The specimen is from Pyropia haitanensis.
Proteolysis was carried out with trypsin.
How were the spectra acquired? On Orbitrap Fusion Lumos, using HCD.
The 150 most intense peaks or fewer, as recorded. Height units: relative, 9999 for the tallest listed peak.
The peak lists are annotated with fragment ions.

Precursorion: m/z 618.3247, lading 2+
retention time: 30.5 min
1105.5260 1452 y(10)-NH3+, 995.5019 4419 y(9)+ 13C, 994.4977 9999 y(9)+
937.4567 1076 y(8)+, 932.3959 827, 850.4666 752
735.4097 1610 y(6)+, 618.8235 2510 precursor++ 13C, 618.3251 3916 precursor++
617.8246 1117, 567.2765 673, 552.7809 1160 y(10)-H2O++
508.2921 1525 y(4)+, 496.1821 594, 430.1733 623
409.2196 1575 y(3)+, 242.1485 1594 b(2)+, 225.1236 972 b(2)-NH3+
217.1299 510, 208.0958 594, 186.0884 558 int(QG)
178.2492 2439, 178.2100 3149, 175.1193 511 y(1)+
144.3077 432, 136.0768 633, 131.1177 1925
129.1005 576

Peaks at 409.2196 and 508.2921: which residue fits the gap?
The distance between the peaks is 99.0725, which fits the residue mass of valine (V), 99.0684.

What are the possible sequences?
* LQGSDNIVSFR [99%]

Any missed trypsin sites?
There are none.

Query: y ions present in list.
y1, y3, y4, y6, y8 and y9.

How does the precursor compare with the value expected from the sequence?
With a calculated m/z of 618.3226, the error comes to +3.4 ppm.